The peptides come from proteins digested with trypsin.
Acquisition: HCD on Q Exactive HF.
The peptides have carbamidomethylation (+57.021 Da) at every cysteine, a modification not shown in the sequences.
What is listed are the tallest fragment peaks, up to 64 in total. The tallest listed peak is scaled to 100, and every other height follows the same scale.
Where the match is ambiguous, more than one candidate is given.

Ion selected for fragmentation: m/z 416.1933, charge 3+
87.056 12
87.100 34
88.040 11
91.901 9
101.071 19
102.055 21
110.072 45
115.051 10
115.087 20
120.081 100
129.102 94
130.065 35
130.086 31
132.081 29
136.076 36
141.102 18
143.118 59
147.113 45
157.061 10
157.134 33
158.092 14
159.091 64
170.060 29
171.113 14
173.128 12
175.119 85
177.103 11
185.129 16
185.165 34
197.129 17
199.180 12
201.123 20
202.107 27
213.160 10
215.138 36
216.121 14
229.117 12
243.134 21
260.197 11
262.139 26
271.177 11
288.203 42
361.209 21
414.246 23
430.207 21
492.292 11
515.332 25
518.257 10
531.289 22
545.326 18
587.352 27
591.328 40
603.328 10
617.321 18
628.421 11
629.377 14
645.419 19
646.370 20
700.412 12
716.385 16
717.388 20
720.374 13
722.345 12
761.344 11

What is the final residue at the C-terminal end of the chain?
It is arginine (R).

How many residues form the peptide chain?
It contains 10 residues.

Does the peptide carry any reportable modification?
The answer is no.

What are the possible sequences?
NCLHDDGFLR 99%

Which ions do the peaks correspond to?
| m/z | ion |
|---|---|
| 87.056 | a1 |
| 88.040 | immonium D |
| 110.072 | immonium H |
| 120.081 | immonium F |
| 158.092 | y1-NH3 |
| 175.119 | y1 |
| 271.177 | y2-NH3 |
| 288.203 | y2 |
| 430.207 | y7++ |
| 492.292 | y4 |
| 722.345 | y6 |